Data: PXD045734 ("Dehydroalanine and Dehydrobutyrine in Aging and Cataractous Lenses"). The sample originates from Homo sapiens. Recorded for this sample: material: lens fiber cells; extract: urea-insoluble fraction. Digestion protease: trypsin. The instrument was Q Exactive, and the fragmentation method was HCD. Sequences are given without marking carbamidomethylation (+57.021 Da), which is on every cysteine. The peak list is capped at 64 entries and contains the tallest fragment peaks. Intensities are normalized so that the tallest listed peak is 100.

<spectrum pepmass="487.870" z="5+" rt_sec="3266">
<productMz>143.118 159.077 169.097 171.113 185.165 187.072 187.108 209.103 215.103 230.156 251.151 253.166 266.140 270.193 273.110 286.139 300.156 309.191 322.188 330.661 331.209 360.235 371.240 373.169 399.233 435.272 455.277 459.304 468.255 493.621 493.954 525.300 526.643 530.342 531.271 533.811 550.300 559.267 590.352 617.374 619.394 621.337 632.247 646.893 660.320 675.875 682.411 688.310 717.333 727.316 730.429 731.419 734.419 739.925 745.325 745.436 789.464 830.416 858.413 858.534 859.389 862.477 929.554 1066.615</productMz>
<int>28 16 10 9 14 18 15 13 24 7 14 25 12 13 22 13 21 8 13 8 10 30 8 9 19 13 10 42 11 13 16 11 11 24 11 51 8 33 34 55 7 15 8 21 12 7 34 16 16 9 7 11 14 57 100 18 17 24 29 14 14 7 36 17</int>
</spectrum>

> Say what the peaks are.
y3 = 360.235, y4 = 459.304, y4^2+ = 230.156, y5 = 530.342, y6 = 617.374, y6^2+ = 309.191, y7 = 745.436, y9 = 929.554, y10 = 1066.615, y10^2+ = 533.811, y11^2+ = 590.352, y12^2+ = 646.893, y13^2+ = 682.411, y13^3+ = 455.277, y14^2+ = 739.925, y14^3+ = 493.621, y15^2+ = 789.464, y15^3+ = 526.643, b2 = 270.193, b3 = 399.233, b4 = 559.267, b5 = 688.310, b6 = 745.325, b6^2+ = 373.169, b7 = 858.413, y10-NH3^2+ = 525.300, y14-NH3^2+ = 731.419, b2-NH3 = 253.166, b6-H2O = 727.316, a3 = 371.240, a4 = 531.271, a6 = 717.333, a7 = 830.416, GL-CO internal = 143.118, SA internal = 159.077, GL internal = 171.113, EG internal = 187.072, VD-CO internal = 187.108, HA internal = 209.103, VD internal = 215.103, LH internal = 251.151, VDA internal = 286.139, EGL internal = 300.156, LHA internal = 322.188, ALLH internal = 435.272, y14^3+ isotope = 493.954

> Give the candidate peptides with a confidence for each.
LRECEGLVDALLHALQSAVGRK
Probability correct: 99%

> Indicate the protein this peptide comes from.
Splicing regulator ARVCF (ARVCF, O00192), residues 540 to 561.

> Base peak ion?
What appears at m/z 745.325 is b6, namely the first 6 residues (LRECEG), charge 1+.